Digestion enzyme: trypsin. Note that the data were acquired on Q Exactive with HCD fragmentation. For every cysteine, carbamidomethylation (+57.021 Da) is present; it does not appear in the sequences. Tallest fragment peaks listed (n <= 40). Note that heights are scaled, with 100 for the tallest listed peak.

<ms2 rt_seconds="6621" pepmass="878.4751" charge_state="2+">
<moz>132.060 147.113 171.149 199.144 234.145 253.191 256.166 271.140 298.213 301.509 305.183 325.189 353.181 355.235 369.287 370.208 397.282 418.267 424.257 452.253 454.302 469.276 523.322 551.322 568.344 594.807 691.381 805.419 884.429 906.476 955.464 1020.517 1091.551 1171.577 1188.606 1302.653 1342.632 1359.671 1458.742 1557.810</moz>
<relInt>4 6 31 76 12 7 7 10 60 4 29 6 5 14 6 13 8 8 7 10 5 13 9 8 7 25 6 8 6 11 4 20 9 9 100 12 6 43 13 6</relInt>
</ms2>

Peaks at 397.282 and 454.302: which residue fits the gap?
A difference of 57.020 is observed; it matches glycine (G), residue mass 57.021.

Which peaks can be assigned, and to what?
y1 147.11; a2 171.15; b2 199.14; y2 234.15; VVG internal 256.17; VGN internal 271.14; b3 298.21; y3 305.18; VVVG internal 355.24; a4 369.29; VVGN internal 370.21; b4 397.28; y4 418.27; b5 454.30; b6-NH3 551.32; b6 568.34; y11++ 594.81; y6 691.38; y7 805.42; y8 906.48; y9 1020.52; y10 1091.55; y11-NH3 1171.58; y11 1188.61; y12 1302.65; y13-NH3 1342.63; y13 1359.67; y14 1458.74; y15 1557.81

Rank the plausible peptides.
VVVVGNPANTNCLIASK - near certain

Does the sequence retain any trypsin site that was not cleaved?
Missed cleavages: none.